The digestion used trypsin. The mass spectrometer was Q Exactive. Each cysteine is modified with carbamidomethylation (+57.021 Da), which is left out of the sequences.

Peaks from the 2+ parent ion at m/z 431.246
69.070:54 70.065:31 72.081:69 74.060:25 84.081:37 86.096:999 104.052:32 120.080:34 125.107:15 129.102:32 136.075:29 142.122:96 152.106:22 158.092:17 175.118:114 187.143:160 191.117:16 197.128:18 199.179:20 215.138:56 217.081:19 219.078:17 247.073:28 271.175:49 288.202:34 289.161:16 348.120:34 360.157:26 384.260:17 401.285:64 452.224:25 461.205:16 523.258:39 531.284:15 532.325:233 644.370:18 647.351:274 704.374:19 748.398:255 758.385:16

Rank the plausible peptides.
ITDMIIR
Reliability: near certain

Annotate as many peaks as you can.
74.060 = imm T, 86.096 = imm L/I, 104.052 = imm M, 158.092 = y1-NH3, 175.118 = y1, 187.143 = a2, 197.128 = b2-H2O, 215.138 = b2, 217.081 = internal-TD, 219.078 = internal-DM-CO, 247.073 = internal-DM, 271.175 = y2-NH3, 288.202 = y2, 348.120 = internal-TDM, 360.157 = internal-DMI, 384.260 = y3-NH3, 401.285 = y3, 461.205 = b4, 532.325 = y4, 647.351 = y5, 748.398 = y6